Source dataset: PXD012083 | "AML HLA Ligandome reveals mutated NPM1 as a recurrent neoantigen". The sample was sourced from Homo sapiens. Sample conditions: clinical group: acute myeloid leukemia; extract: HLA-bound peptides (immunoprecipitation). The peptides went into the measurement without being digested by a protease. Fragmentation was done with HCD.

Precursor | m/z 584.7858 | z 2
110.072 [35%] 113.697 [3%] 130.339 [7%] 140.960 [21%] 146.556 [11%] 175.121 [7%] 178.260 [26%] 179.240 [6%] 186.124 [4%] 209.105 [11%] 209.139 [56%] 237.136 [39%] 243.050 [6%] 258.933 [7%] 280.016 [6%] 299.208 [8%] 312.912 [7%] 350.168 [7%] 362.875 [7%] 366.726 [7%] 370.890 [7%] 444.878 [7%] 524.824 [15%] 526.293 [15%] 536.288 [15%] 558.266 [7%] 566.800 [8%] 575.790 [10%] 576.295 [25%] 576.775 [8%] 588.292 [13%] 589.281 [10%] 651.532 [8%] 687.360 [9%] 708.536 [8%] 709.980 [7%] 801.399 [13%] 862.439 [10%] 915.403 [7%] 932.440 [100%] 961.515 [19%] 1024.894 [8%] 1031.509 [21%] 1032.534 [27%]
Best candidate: HVMNVGNQNR
Reliability: 99%
Alternatives: none
Chemical formula: C46H77N19O15S; Monoisotopic mass: 1167.5567 Da; Mass error: +0.3 ppm; Explained intensity: 46%; Bonds covered: 6 of 9; Protein match: Kinesin-like protein KIF3B (KIF3B, O15066); Protein's organism: Homo sapiens
Annotation:
932.440	y8
209.139	a2
237.136	b2
110.072	immonium H
1031.509	y9
801.399	y7
588.292	y5
687.360	y6
175.121	y1
350.168	b3-H2O